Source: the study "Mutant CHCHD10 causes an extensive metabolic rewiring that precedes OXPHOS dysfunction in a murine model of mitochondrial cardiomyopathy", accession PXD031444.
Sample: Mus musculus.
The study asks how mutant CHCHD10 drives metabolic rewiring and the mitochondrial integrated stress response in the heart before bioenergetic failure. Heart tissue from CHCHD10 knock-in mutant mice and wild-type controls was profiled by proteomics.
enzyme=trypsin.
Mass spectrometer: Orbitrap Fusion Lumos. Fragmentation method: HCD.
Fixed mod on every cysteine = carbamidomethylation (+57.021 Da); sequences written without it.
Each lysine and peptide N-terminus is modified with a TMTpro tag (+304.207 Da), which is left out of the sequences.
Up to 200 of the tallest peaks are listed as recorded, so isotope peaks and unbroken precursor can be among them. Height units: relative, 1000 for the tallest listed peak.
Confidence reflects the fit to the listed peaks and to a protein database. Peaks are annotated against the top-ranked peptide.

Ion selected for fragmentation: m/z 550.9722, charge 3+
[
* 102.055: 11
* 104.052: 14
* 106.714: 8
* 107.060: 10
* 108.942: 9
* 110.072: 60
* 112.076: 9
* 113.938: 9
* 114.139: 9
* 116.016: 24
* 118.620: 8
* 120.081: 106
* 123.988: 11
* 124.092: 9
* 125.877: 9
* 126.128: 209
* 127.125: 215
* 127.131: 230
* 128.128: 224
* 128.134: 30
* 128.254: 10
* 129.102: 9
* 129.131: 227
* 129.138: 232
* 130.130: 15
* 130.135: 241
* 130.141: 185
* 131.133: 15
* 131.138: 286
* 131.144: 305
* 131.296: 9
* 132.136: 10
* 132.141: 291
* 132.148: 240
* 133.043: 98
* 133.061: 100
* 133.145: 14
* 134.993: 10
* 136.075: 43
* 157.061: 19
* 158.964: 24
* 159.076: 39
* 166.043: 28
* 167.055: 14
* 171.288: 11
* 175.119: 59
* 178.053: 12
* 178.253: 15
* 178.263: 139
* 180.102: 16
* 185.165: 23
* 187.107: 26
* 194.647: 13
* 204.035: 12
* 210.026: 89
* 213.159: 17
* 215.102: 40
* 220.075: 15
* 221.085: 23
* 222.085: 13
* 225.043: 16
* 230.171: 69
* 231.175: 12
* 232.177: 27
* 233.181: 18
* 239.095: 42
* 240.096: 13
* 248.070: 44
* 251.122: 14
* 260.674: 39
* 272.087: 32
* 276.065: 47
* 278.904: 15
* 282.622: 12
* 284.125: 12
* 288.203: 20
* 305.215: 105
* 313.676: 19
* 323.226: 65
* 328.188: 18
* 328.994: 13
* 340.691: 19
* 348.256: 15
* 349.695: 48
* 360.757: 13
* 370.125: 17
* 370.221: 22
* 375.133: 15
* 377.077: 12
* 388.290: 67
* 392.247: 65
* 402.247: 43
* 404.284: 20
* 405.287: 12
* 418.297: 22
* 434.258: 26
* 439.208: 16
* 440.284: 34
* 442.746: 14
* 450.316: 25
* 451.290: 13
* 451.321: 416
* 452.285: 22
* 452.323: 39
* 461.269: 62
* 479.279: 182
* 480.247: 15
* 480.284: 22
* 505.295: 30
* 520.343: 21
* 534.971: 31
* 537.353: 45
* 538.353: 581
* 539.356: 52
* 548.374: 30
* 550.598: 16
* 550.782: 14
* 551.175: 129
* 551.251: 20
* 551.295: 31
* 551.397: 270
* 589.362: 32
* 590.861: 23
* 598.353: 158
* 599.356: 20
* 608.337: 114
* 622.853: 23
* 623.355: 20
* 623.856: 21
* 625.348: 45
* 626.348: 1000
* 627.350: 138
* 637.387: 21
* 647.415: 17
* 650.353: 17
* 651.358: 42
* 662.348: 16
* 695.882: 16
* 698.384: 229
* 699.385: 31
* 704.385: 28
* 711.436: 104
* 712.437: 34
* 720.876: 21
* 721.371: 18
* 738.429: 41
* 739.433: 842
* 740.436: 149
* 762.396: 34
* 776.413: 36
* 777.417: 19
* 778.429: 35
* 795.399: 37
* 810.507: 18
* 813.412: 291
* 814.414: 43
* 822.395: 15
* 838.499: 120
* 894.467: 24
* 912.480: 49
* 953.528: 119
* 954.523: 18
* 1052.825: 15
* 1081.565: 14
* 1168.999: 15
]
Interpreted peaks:
451.321 → y1 +K
538.353 → y2 +S
698.384 → y3 +C
349.695 → y3^2+
813.412 → y4 +D
912.480 → y5 +V
392.247 → b1 +S
479.279 → b2 +S
626.348 → b3 +F
739.433 → b4 +L
838.499 → b5 +V
953.528 → b6 +D
520.343 → y2-18
260.674 → y2-18^2+
340.691 → y3-18^2+
795.399 → y4-18
894.467 → y5-18
461.269 → b2-18
608.337 → b3-18
598.353 → a3
711.436 → a4
810.507 → a5
185.165 → LV-28 internal
187.107 → VD-28 internal
213.159 → LV internal
215.102 → VD internal
220.075 → CS-28 internal
248.070 → CS internal
276.065 → DC internal
328.188 → LVD internal
375.133 → VDC internal
120.081 → immonium F
133.043 → immonium C(cam)
305.215 → cleaved tag
126.128 → reporter ion
127.125 → reporter ion
127.131 → reporter ion
128.128 → reporter ion
128.134 → reporter ion
129.131 → reporter ion
129.138 → reporter ion
130.130 → reporter ion
130.135 → reporter ion
130.141 → reporter ion
131.133 → reporter ion
131.138 → reporter ion
131.144 → reporter ion
132.136 → reporter ion
132.141 → reporter ion
132.148 → reporter ion
133.145 → reporter ion
452.323 → y1 M+1
480.284 → b2 M+1
539.356 → y2 M+1
599.356 → a3 M+1
627.350 → b3 M+1
699.385 → y3 M+1
712.437 → a4 M+1
740.436 → b4 M+1
814.414 → y4 M+1
954.523 → b6 M+1
Sequence: SSFLVDCSK
Confidence in the match: secure
Modifications: only the fixed ones
Formula: C60[13C]14H121N13[15N]4O22S
Monoisotopic mass: 1649.8944 Da
Mass error: +0.2 ppm
Cleavages seen: 8 of 8
Protein's organism: Mus musculus
Neutral mass: 1649.895 Da
Order not fixed by the main ion series: none